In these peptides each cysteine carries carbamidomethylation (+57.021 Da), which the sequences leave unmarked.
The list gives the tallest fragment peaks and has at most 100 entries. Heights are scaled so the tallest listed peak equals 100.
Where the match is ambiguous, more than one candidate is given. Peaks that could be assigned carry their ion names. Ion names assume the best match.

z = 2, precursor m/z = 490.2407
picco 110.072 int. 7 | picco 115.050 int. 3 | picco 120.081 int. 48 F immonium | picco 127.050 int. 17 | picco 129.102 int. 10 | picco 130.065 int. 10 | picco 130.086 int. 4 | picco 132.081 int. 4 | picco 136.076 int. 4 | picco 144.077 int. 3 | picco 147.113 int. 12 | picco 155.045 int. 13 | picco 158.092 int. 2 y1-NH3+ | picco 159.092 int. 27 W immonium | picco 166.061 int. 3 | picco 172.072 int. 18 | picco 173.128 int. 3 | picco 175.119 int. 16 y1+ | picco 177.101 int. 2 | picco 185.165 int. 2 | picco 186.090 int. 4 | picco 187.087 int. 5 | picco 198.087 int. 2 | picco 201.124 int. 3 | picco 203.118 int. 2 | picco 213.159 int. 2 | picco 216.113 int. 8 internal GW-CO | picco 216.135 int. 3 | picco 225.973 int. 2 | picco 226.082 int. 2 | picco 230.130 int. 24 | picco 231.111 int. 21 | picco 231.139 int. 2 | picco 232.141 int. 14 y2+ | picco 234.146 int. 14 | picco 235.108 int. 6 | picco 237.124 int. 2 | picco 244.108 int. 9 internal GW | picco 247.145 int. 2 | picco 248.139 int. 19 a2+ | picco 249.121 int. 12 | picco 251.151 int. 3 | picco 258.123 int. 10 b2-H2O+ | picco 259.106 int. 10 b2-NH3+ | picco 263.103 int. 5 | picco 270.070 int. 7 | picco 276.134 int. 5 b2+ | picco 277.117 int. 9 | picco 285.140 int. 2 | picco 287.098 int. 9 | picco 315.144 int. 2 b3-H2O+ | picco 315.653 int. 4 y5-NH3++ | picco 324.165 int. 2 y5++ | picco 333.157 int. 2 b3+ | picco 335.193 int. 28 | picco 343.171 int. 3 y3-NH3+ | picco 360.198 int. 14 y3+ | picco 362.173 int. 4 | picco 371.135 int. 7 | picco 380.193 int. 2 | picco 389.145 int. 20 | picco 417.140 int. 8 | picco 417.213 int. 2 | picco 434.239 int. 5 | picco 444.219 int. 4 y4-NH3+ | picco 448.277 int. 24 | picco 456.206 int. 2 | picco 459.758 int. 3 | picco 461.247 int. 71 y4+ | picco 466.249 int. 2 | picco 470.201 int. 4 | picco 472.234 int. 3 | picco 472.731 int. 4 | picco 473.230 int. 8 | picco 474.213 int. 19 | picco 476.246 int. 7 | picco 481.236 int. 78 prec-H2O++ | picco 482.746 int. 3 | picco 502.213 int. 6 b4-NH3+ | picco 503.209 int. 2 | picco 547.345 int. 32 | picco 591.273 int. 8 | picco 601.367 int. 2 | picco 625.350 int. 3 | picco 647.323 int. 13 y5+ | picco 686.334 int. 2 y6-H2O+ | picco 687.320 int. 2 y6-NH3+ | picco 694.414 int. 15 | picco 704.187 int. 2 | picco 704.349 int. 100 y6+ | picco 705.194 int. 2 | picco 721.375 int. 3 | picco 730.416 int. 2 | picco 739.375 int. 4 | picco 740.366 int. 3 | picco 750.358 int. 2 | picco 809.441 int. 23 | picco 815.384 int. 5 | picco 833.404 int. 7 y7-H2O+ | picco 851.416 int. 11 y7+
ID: QFGWTQGR (prob. 99%)
Chemical formula: C44H62N14O12; Intensity explained: 49%; Bond coverage: 7 of 7; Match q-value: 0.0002; Measured neutral mass: 978.467 Da; Order not fixed by the main ion series: none
Likely interfering peptide: GNDFVITSK, charge 2, m/z 490.76; its peaks: y1+ 147.113, b2+ 172.072, y2+ 234.146, b3+ 287.098, y3+ 335.193, y4+ 448.277, y5+ 547.345, y6+ 694.414, y7+ 809.441

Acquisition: This sample is of Scophthalmus maximus origin. Conditions of this sample: material: liver lipid droplets; time: 48 hours post-injection; treatment: PBS injection (control). The digest was prepared with trypsin. Setup: Q Exactive HF, HCD.